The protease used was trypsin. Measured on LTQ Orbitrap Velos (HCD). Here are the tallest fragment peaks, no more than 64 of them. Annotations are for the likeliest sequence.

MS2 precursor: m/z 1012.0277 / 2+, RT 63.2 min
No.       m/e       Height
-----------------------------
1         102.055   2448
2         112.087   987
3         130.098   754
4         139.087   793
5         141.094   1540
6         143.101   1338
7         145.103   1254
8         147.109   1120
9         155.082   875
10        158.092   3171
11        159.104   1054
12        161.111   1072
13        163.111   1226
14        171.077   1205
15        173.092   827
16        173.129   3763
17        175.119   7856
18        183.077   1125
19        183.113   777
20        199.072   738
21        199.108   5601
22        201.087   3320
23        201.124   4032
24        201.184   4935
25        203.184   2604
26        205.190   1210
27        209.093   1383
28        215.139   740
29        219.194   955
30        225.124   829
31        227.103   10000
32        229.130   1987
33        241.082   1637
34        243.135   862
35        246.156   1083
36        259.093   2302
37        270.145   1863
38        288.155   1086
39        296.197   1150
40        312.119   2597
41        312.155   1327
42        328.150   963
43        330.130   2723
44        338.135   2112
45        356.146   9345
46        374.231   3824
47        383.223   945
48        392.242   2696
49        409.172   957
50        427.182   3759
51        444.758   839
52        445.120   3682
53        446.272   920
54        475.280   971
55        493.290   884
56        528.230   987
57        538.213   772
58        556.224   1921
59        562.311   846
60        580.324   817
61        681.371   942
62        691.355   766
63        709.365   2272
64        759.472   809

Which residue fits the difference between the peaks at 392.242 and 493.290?
Delta = 101.048; match: threonine (T) (residue mass 101.048).

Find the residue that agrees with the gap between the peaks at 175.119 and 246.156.
Observed difference: 71.037. Matching residue: alanine (A). Residue mass: 71.037.

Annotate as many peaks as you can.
[(175.119, "y1"), (246.156, "y2"), (446.272, "y4"), (759.472, "y7"), (444.758, "y8++"), (392.242, "b1"), (493.290, "b2"), (580.324, "b3"), (709.365, "b4"), (158.092, "y1-NH3"), (229.130, "y2-NH3"), (475.280, "b2-H2O"), (562.311, "b3-H2O"), (691.355, "b4-H2O"), (681.371, "a4"), (102.055, "imm. E"), (112.087, "imm. R-NH3")]

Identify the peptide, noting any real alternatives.
[+304.2054]-STSEPEEAELSLSLAR
Confidence: 99%
Next best: none

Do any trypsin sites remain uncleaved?
No missed cleavages.

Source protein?
LysM and putative peptidoglycan-binding domain-containing protein 2 (Lysmd2, A0A8J8XSR6, Rattus norvegicus), residues 164 to 179.